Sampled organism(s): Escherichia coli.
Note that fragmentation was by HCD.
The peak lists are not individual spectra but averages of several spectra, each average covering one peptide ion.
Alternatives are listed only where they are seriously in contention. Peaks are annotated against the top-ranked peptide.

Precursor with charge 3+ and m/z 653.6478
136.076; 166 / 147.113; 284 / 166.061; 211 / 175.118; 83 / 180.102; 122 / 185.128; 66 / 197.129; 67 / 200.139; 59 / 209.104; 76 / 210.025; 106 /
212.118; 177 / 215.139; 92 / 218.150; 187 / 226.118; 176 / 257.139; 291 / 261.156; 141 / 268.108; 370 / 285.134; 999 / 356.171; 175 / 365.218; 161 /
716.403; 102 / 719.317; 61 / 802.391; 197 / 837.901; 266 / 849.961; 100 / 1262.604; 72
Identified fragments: y1 = 147.113, internal TL-H2O = 197.129, y2-H2O = 200.139, internal HA = 209.104, internal TL = 215.139, y2 = 218.150, a2 = 257.139, internal LF = 261.156, b2 = 285.134, b3 = 356.171, y3 = 365.218, y6 = 716.403, y15²⁺ = 802.391, y16²⁺ = 837.901
Hits:
- FHAGAN[+0.9840]VGC[+57.0215]GRDHTLFAK: fairly high
PTMs: deamidation on N6 and carbamidomethylation on C9; Formula: C85H127N27O25S; Matched intensity: 64%; Organism: Escherichia coli; Stretches of unproven order: F1-H2, G4-D12, H13-L15